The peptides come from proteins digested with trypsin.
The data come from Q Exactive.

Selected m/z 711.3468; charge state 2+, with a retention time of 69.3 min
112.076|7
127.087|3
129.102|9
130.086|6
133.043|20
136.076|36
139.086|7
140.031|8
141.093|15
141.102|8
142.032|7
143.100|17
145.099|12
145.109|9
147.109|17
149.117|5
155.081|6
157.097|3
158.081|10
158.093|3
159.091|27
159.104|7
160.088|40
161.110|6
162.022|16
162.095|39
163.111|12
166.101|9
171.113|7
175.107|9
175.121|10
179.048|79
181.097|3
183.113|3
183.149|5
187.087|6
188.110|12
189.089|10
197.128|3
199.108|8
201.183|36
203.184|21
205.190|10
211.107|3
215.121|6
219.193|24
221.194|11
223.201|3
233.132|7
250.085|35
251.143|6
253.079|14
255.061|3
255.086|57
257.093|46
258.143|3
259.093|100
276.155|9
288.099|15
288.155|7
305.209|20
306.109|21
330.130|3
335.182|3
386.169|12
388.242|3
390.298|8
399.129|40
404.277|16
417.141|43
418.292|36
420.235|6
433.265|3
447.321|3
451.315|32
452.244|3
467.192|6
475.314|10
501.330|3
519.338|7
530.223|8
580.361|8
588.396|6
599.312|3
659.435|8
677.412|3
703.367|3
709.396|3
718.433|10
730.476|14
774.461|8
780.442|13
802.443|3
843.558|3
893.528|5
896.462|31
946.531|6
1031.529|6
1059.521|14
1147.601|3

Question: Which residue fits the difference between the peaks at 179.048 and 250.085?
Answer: The gap equals 71.037 and corresponds to alanine (A), which has a residue mass of 71.037.

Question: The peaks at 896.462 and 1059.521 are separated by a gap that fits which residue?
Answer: With a residue mass of 163.063, tyrosine (Y) matches the gap of 163.059.

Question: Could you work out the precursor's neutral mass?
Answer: Evaluating 2 × (m/z − 1.00728) gives 1420.679 Da.

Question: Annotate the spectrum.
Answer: 179.048: y(1) +C[Carbamidomethyl], 250.085: y(2) +A, 418.292: b(1) +[iTRAQ8plex]-I, 519.338: b(2) +T, 896.462: b(5) +FDD, 1059.521: b(6) +Y, 501.330: b(2)-H2O, 390.298: a(1), 1031.529: a(6), 133.043: imm. C(cam), 136.076: imm. Y, 305.209: intact tag

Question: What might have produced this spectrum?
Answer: [iTRAQ8plex]-ITFDDYIAC[Carbamidomethyl] (very strong, 99%)

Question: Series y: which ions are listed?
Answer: y1 and y2.

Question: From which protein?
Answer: Sorcin (SRI, P30626), residues 154 to 162.